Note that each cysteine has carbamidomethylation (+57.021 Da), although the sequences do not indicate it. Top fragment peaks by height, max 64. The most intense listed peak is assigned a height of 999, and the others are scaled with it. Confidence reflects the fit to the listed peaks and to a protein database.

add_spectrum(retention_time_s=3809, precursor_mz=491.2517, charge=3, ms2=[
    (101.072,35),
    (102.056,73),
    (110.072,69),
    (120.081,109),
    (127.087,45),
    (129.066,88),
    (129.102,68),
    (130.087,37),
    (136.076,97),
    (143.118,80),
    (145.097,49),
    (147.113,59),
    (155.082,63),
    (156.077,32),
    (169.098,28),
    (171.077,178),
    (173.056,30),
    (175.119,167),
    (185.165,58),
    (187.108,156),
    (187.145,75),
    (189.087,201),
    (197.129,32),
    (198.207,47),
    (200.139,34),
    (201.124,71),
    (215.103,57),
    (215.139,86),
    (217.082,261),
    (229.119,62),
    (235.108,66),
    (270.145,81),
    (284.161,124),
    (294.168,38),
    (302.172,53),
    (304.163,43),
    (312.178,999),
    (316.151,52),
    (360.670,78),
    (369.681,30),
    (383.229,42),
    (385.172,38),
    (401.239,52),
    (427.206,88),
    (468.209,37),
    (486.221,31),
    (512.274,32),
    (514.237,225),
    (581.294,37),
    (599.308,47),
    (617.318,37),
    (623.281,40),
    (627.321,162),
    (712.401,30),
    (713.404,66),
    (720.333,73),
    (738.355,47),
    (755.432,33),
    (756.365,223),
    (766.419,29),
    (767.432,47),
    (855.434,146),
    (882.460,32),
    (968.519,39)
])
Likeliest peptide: TDVSTLVELSN[Deamidated]HR
Match confidence: 99%
Modifications: deamidation on N11 | Calculated mass: 1470.7314 Da | Error: +1.2 ppm | Matched intensity: 67% | Bonds covered: 10 of 12 | Source protein: Rho-related GTP-binding protein RhoE (RND3, P61587) | Protein's organism: Homo sapiens | Neutral mass: 1470.733 Da
Fragment ions:
y2 312.178
b2 217.082
y4 514.237
y6 756.365
a2 189.087
y1 175.119
y5 627.321
internal VS 187.108
y7 855.434
internal STL-H2O 284.161
y3 427.206
internal TL 215.139
internal TL-CO 187.145
E immonium 102.056
internal LS 201.124
H immonium 110.072
internal VE 229.119
internal DV 215.103
internal STL 302.172
b3 316.151
internal VSTL 401.239
y6-H2O 738.355
b6-H2O 599.308
y8 968.519
b4-H2O 385.172
y2-H2O 294.168
b6 617.318
internal TL-H2O 197.129
b5-H2O 486.221
y6-H2O^2+ 369.681
internal VS-H2O 169.098

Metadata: Taxon: Homo sapiens. Recorded for this sample: material: saliva; clinical group: healthy; fraction: 2. Proteolysis was carried out with trypsin. The fragments were produced by HCD.